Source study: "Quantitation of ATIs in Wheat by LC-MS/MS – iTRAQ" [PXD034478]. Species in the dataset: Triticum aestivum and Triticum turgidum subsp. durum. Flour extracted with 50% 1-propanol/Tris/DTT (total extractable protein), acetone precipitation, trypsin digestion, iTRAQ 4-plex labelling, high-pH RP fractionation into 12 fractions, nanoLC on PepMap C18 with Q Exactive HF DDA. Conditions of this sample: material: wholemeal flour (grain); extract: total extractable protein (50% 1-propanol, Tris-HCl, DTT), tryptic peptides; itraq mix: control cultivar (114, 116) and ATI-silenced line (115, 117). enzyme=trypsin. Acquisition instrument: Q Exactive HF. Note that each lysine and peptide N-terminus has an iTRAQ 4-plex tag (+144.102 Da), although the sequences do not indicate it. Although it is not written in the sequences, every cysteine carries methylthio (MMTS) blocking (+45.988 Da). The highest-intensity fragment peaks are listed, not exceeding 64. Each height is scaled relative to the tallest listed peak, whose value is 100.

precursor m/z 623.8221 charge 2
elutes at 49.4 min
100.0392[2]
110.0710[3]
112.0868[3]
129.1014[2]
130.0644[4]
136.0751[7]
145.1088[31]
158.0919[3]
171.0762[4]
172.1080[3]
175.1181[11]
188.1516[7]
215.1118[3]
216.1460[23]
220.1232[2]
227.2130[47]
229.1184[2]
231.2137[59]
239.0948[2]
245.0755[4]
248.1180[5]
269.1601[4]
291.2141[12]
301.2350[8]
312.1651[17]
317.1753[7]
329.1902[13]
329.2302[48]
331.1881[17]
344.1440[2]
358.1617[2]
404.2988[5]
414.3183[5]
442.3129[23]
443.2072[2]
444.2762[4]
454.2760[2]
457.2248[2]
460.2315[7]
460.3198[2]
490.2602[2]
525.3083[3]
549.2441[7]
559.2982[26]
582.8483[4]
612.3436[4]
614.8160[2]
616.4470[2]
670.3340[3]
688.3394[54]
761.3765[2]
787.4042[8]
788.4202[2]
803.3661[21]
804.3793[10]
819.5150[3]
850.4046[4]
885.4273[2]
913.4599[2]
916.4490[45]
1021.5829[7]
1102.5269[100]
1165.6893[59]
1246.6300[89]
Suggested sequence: WIDEVMPGR
Estimated confidence: 0.99
Modifications: only the fixed ones | Formula: C53[13C]3H87N14[15N]O15S | Calculated mass: 1245.6298 Da | Bond coverage: 7 of 8 | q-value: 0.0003 | Precursor neutral mass: 1245.630 Da | Order taken from the database: P7-G8
Labelled peaks:
- immonium R-NH3, 112.0868
- tag ion, 145.1088
- y1-NH3, 158.0919
- y1, 175.1181
- y2-NH3, 215.1118
- y3-NH3, 312.1651
- y3, 329.1902
- b1, 331.1881
- internal DEV, 344.1440
- internal IDE, 358.1617
- y4-NH3, 443.2072
- b2, 444.2762
- internal IDEV, 457.2248
- y4, 460.2315
- b3, 559.2982
- parent-H2O^2, 614.8160
- b4-H2O, 670.3340
- b4, 688.3394
- b5, 787.4042
- y7, 803.3661
- y8, 916.4490
- parent, 1246.6300